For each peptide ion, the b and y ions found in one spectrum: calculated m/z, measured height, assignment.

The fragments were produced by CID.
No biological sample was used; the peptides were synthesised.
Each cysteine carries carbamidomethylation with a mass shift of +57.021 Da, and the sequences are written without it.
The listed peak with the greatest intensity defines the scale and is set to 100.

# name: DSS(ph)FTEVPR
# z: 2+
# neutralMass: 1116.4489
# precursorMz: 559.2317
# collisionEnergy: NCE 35
       M/Z      I (%)        Ion
--------------------------------
   175.119          6         y1
   272.172         45         y2
   370.065          2         b3
   371.240         25         y3
   458.202          4       y7++
   500.283        100         y4
   501.718         68       y8++
   517.133         15         b4
   601.330         25         y5
   618.181          2         b5
   747.223          5         b6
   748.399         29         y6
   846.292          8         b7
   943.344          4         b8

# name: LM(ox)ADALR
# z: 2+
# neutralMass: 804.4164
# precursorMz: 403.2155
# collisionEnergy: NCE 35
       M/Z      I (%)        Ion
--------------------------------
   175.119          3         y1
   261.127         26         b2
   288.203          2         y2
   332.164          5         b3
   346.673         14       y6++
   359.240          8         y3
   447.191          3         b4
   474.267         12         y4
   545.304        100         y5
   631.312          1         b6
   692.340         10         y6

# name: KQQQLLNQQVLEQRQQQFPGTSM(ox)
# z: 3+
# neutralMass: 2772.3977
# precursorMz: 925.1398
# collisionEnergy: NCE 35
       M/Z      I (%)        Ion
--------------------------------
   508.207         28         y5
   604.841          1      b10++
   655.276         10         y6
   739.446          1         b6
   783.334          3         y7
   867.984          2      b14++
   896.936          1      y15++
   911.393          2         y8
   996.043          8      b16++
  1060.072         26      b17++
  1133.606        100      b18++
  1210.643          4      b20++
  1261.167          9      b21++
  1304.683          4      b22++

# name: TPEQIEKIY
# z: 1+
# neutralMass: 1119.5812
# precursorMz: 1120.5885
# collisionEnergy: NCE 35
       M/Z      I (%)        Ion
--------------------------------
   423.260          2         y3
   456.209          4         b4
   552.303          3         y4
   569.293         12         b5
   665.387          2         y5
   698.336         16         b6
   793.445          7         y6
   826.430         30         b7
   922.488          8         y7
   939.515        100         b8

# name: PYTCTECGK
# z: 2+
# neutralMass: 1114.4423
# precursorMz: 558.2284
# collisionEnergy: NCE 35
       M/Z      I (%)        Ion
--------------------------------
   204.134          2         y2
   261.123         19         b2
   362.171          9         b3
   364.165         10         y3
   428.170          5       y7++
   493.208          5         y4
   509.702          7       y8++
   522.202          4         b4
   594.255         10         y5
   752.292          4         b6
   754.286         20         y6
   855.333        100         y7
   912.323          2         b7
   969.344          3         b8
  1018.397         13         y8

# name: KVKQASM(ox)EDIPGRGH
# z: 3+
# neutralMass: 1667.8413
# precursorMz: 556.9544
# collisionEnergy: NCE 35
       M/Z      I (%)        Ion
--------------------------------
   228.171          2         b2
   262.140         21       y5++
   318.682          6       y6++
   356.266          1         b3
   395.218          1       b7++
   426.221          6         y4
   459.739          4       b8++
   484.324          3         b4
   514.235          3       y9++
   517.253         22       b9++
   523.274        100         y5
   573.795         22      b10++
   593.269          1      y11++
   622.321          2      b11++
   636.358          9         y6
   642.393          2         b6
   657.299          3      y12++
   721.346         12      y13++
   728.882          1      b13++
   751.385          4         y7
   757.393          3      b14++
   770.880         15      y14++
   880.427          2         y8
  1033.498          4         b9
  1146.582          6        b10

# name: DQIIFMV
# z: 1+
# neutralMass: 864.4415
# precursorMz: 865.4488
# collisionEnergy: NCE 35
       M/Z      I (%)        Ion
--------------------------------
   244.093          1         b2
   357.177         17         b3
   396.195          1         y3
   470.261         30         b4
   509.279          6         y4
   617.329         45         b5
   622.363          3         y5
   748.370        100         b6

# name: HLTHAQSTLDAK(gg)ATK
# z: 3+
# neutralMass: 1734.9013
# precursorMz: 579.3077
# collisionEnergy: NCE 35
       M/Z      I (%)        Ion
--------------------------------
   245.132         12       b4++
   248.160          9         y2
   251.150         21         b2
   280.651          8       b5++
   316.690          4       y5++
   319.198         12         y3
   344.680        100       b6++
   352.198          6         b3
   374.203          7       y6++
   388.196         18       b7++
   430.745         25       y7++
   438.720         27       b8++
   481.269         12       y8++
   489.257         20         b4
   495.262         20       b9++
   524.785         23       y9++
   552.775         71      b10++
   560.294         62         b5
   561.336         89         y4
   588.815         10      y10++
   624.333         10      y11++
   632.373         42         y5
   688.353         21         b6
   692.863          6      y12++
   709.363         21      b12++
   743.386         44      y13++
   744.881         29      b13++
   747.400         98         y6
   775.385          6         b7
   795.405         32      b14++
   799.928         22      y14++
   860.484         49         y7
   876.432          6         b8
   961.531         19         y8
   989.516          3         b9
  1048.563         31         y9
  1104.543          3        b10
  1175.580          4        b11
  1176.622          4        y10
  1247.659          2        y11